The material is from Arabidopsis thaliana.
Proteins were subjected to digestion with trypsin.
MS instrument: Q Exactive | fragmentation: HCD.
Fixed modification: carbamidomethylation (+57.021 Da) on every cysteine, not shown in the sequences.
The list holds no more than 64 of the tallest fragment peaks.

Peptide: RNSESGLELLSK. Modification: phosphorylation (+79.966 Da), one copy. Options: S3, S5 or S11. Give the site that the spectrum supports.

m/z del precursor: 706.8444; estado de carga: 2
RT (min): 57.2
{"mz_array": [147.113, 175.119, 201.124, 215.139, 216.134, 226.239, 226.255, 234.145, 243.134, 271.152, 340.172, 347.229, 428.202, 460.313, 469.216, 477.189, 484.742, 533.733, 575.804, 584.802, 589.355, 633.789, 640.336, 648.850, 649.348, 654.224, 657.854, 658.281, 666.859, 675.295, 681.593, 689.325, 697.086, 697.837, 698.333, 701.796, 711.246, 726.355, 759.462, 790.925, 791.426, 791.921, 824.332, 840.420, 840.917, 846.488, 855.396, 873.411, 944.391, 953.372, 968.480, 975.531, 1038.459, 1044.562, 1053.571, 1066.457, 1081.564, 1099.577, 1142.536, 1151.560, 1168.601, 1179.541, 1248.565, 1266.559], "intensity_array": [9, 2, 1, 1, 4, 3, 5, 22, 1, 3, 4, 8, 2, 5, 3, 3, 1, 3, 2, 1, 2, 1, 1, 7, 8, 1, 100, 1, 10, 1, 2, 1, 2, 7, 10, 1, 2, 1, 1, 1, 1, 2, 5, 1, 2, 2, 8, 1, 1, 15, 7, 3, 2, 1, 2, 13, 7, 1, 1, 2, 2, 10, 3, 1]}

Site assignment: S3 (RNS[+79.9663]ESGLELLSK). S3 accounts for y8 at 846.488 and y9 at 975.531, which S5 cannot do. The modification must be on S3, not on S11, to fit y2 at 234.145, b8 at 953.372 and b9 at 1066.457.

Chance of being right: 0.99
Fragment ions:
147.11: y1
201.12: int(LS)
215.14: int(LE-CO)
216.13: y2-H2O
234.15: y2
243.13: int(LE)
271.15: b2
340.17: b3-H3PO4
347.23: y3
428.20: b8-H3PO4^2
460.31: y4
469.22: b4-H3PO4
477.19: b8^2
484.74: b9-H3PO4^2
533.73: b9^2
584.80: b11-H3PO4^2
589.36: y5
633.79: b11^2
654.22: b5
657.85: prec-H3PO4^2
697.84: prec-H2O^2
698.33: prec-NH3^2
711.25: b6
726.36: b7-H3PO4
759.46: y7
824.33: b7
846.49: y8
855.40: b8-H3PO4
953.37: b8
968.48: b9-H3PO4
975.53: y9
1038.46: a9
1044.56: y10-H3PO4
1066.46: b9
1081.56: b10-H3PO4
1142.54: y10
1168.60: b11-H3PO4
1179.54: b10
1248.57: b11-H2O